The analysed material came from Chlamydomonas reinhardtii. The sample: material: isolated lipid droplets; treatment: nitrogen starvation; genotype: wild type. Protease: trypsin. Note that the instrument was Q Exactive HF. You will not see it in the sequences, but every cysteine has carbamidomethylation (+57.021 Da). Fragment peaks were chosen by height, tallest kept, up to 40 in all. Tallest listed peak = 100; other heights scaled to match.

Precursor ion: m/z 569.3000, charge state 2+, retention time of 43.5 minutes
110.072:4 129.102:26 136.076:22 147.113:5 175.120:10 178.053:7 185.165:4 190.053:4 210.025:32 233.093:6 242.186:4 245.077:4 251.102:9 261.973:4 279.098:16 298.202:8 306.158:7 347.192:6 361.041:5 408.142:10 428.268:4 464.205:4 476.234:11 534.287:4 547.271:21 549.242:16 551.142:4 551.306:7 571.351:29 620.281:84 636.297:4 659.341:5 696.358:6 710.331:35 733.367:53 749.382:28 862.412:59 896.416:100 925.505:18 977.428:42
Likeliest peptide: LKWYAEAEK (confident)
Calculated monoisotopic mass: 1136.5866 Da | Error: -1.0 ppm | Backbone bonds with an ion: 6 of 8 | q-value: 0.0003
Matched peaks: y1-H2O = 129.10; Imm-Y = 136.08; y1 = 147.11; b2 = 242.19; y3 = 347.19; b3 = 428.27; y4 = 476.23; y5 = 547.27; y6 = 710.33; y7 = 896.42